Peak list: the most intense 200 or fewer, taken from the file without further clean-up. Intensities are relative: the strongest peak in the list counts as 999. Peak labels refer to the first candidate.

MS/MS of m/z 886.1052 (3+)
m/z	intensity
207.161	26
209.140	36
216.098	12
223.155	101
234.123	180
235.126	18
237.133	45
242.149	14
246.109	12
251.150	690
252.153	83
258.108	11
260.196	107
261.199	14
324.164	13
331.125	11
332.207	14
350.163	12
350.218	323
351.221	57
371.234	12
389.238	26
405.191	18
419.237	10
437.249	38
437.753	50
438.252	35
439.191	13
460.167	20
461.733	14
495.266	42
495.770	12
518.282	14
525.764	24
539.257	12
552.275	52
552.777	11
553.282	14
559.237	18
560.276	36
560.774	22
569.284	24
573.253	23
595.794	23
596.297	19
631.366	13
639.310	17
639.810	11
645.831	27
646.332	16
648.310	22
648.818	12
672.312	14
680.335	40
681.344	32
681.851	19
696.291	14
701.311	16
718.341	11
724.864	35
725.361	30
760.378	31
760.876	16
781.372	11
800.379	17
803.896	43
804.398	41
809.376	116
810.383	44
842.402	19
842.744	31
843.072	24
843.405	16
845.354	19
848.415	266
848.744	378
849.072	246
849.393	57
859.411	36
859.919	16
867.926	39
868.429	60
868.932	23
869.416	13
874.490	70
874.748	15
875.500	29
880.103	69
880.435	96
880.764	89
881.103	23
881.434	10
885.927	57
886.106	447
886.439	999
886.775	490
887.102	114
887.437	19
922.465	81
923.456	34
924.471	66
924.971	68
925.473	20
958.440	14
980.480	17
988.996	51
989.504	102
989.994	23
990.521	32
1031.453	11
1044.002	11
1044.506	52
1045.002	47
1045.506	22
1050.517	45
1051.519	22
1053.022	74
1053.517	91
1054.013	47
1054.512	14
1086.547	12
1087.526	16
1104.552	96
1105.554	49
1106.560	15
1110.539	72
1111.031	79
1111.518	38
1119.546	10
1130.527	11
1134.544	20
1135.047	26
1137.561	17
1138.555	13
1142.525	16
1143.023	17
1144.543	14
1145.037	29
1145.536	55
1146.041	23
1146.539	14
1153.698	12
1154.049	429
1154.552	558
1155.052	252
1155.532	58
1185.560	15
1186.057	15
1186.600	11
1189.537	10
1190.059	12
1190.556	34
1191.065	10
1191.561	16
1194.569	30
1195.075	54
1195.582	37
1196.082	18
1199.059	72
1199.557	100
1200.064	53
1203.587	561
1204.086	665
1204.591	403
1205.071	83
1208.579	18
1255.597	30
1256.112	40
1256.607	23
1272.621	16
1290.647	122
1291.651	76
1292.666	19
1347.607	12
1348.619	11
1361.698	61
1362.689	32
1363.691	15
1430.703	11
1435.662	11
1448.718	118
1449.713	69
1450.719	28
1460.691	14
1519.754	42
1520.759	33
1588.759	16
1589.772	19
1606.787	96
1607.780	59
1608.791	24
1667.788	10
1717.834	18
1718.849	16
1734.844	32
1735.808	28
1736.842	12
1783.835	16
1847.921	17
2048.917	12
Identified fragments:
y2 260.196
y3 389.238
y4 518.282
y5 631.366
y7 874.490
y7++ 437.753
y8++ 495.266
y9 1104.552
y11 1290.647
y11++ 645.831
y12 1361.698
y13 1448.718
y13++ 724.864
y14 1519.754
y14++ 760.378
y15 1606.787
y15++ 803.896
y16 1734.844
y16++ 867.926
y17 1847.921
y17++ 924.471
y18++ 988.996
y19++ 1053.022
y20++ 1110.539
y21++ 1154.049
y22++ 1203.587
y23+++ 848.415
b2 251.150
b3 350.218
b4 437.249
b5 552.275
b6 680.335
b7 809.376
b7++ 405.191
b8 922.465
b8++ 461.733
b9 1050.517
b9++ 525.764
b10 1137.561
b10++ 569.284
b11 1208.579
b12++ 648.310
b16 1667.788
b21++ 1134.544
b22++ 1199.059
b23++ 1255.597
y3-H2O 371.234
y9-H2O 1086.547
y9-NH3 1087.526
y10-NH3 1186.600
y11-H2O 1272.621
y13-H2O 1430.703
y15-H2O 1588.759
y15-NH3 1589.772
y16-NH3 1717.834
y16-NH3++ 859.411
y18-NH3++ 980.480
y19-H2O++ 1044.002
y19-NH3++ 1044.506
y21-H2O++ 1145.037
y21-NH3++ 1145.536
y22-H2O++ 1194.569
y22-NH3++ 1195.075
b3-H2O 332.207
b4-H2O 419.237
b10-H2O 1119.546
b10-H2O++ 560.276
b11-H2O++ 595.794
b12-H2O++ 639.310
b14-H2O 1435.662
b14-H2O++ 718.341
b22-H2O++ 1190.059
a2 223.155
p-H2O+++ 880.103
p+++ 886.106
int. HV-CO 209.140
int. QS 216.098
int. HV 237.133
int. LQ 242.149
int. SAS 246.109
int. QE 258.108
int. HVS 324.164
int. SDQ 331.125
int. HVSD 439.191
int. SDQE 460.167
b2 iso1 252.153
y2 iso1 261.199
b3 iso1 351.221
y7++ iso1 438.252
y8++ iso1 495.770
b5 iso1 553.282
b10-H2O++ iso1 560.774
b11-H2O++ iso1 596.297
b12-H2O++ iso1 639.810
y11++ iso1 646.332
b6 iso1 681.344
y13++ iso1 725.361
y14++ iso1 760.876
y15++ iso1 804.398
b7 iso1 810.383
y23+++ iso1 848.744
y23+++ iso2 849.072
y16-NH3++ iso1 859.919
y16++ iso1 868.429
y16++ iso2 868.932
y7 iso1 875.500
p-H2O+++ iso1 880.435
p-H2O+++ iso2 880.764
p-H2O+++ iso3 881.103
p+++ iso1 886.439
p+++ iso2 886.775
p+++ iso3 887.102
y17++ iso1 924.971
y17++ iso2 925.473
y18++ iso1 989.504
y19-NH3++ iso1 1045.002
y19-NH3++ iso2 1045.506
b9 iso1 1051.519
y19++ iso1 1053.517
y19++ iso2 1054.013
y19++ iso3 1054.512
y9 iso1 1105.554
y9 iso2 1106.560
b21++ iso1 1135.047
b10 iso1 1138.555
y21-NH3++ iso1 1146.041
y21-NH3++ iso2 1146.539
y21++ iso1 1154.552
y21++ iso2 1155.052
y22-NH3++ iso1 1195.582
y22-NH3++ iso2 1196.082
b22++ iso1 1199.557
b22++ iso2 1200.064
y22++ iso1 1204.086
y22++ iso2 1204.591
y11 iso1 1291.651
y13 iso1 1449.713
y13 iso2 1450.719
y14 iso1 1520.759
y15 iso1 1607.780
y15 iso2 1608.791
y16-NH3 iso1 1718.849
Peptide: IHVSDQELQSASASVDDSRLEELK
Est. probability: 0.99
Theoretical neutral mass: 2655.2988 Da | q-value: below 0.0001 | Source protein: Ubiquitin-like modifier-activating enzyme 1 (Uba1, G3IBG3) | Position in protein: 807-830 | Organism: Cricetulus griseus | Neutral mass: 2655.294 Da

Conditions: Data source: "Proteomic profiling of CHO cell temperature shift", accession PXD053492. Sample organism: Cricetulus griseus. Experimental condition: strain: CHO-K1 (monoclonal antibody producing); material: cells; medium: SFM-II; treatment: 37 °C (no shift). Digestion of the proteins employed trypsin. Instrument used: Orbitrap Eclipse. Fragmentation used: HCD.